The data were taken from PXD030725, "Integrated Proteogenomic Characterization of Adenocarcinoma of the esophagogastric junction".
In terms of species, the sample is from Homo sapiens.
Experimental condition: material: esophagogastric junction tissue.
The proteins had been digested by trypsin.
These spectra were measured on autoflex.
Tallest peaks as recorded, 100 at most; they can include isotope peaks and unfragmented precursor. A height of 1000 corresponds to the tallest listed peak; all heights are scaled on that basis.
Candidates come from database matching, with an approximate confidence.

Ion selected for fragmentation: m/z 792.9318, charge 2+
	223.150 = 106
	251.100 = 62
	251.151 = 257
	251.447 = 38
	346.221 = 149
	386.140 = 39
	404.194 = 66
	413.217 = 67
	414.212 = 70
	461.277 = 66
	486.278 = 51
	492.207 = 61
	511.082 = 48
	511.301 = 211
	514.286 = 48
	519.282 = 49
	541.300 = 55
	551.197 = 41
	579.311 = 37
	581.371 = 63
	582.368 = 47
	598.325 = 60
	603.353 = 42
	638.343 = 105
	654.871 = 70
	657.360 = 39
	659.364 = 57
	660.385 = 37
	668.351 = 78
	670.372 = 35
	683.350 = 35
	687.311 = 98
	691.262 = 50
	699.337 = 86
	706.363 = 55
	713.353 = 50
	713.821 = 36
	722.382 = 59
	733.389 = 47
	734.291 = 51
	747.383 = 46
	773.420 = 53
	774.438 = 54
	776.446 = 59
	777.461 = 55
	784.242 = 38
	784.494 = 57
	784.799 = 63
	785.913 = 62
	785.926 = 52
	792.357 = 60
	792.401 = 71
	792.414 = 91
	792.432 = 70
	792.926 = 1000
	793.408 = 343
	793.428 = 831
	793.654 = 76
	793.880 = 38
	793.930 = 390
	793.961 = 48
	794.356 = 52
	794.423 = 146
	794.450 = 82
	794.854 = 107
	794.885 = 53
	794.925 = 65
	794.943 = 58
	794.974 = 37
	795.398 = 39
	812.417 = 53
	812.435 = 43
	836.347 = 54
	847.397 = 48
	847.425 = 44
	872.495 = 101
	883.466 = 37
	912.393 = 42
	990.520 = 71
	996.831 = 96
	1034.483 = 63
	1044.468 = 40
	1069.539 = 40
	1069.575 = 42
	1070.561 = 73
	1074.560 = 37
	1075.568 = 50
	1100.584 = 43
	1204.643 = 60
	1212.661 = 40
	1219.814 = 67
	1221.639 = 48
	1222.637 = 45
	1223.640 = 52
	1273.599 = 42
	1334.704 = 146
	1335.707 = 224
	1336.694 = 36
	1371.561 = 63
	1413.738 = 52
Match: HLLFSDVAAQQSLR [confident, 99%]
Chemical formula: C70H113N21O21; Monoisotopic mass: 1583.8420 Da; Precursor error: +4.5 ppm; Intensity explained: 43%; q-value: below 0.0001; From protein: Leucine-rich repeat-containing protein 41 (LRRC41, Q15345); Species: Homo sapiens; Measured neutral mass: 1583.849 Da
Matched peaks: 773.420 -> y7+ | 872.495 -> y8+ | 1074.560 -> y10+ | 1221.639 -> y11+ | 1334.704 -> y12+ | 251.151 -> b2+ | 511.301 -> b4+ | 598.325 -> b5+ | 713.353 -> b6+ | 812.435 -> b7+ | 883.466 -> b8+ | 346.221 -> b3-H2O+ | 792.926 -> precursor++ | 461.277 -> internal LLFS | 793.428 -> precursor++ M+1 | 793.930 -> precursor++ M+2 | 1222.637 -> y11+ M+1 | 1223.640 -> y11+ M+2 | 1335.707 -> y12+ M+1